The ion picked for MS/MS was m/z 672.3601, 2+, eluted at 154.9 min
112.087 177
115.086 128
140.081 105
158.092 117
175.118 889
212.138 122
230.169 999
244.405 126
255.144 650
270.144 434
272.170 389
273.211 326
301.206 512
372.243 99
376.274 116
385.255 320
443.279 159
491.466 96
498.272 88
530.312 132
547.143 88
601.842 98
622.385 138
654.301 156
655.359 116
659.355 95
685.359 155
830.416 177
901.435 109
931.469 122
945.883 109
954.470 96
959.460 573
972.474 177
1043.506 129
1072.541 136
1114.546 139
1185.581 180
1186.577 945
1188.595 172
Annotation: immonium R-NH3 at 112.09; y1-NH3+ at 158.09; y1+ at 175.12; cleaved tag at 230.17; y2-NH3+ at 255.14; y2+ at 272.17; a1+ at 273.21; b1+ at 301.21; b2+ at 372.24; y3+ at 385.26; b3+ at 443.28; b4+ at 530.31; b5+ at 659.36; y7+ at 685.36; b8+ at 830.42; y9+ at 901.44; a9+ at 931.47; b9+ at 959.46; y10+ at 972.47; y11+ at 1043.51; b10+ at 1072.54
Proposed sequence: (tmt)-AAASEGGGELPR [high]
Modifications: a TMT 6/10/11-plex tag on the N-terminus; Monoisotopic mass: 1342.7044 Da; Precursor mass error: +0.9 ppm; Matched intensity: 65%; Bonds covered: 9 of 11; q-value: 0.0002; Protein: pantothenate kinase (CHLRE_13g591400v5, A0A2K3D138); Measured neutral mass: 1342.706 Da

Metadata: Species sampled: Chlamydomonas reinhardtii. Sample conditions: method: TMT 6-plex, Q Exactive Plus. Protease used: trypsin. Fragment ions were generated by HCD.